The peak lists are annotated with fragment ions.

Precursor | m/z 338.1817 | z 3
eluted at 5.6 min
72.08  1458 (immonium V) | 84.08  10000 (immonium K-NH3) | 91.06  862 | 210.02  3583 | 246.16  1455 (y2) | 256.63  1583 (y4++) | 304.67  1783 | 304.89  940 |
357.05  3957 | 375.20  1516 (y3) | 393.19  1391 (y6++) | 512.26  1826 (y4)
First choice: KVSWHEAR - confident, 98%
Modified residues: none
Formula: C45H69N15O12
Calculated mass: 1011.5250 Da
Error: -1.7 ppm
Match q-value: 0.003
Observed mass: 1011.523 Da
Order taken from the database: K1-V2, S3-W4, A7-R8

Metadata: Digestion of the proteins employed trypsin. Instrument: Q Exactive; fragmentation: HCD.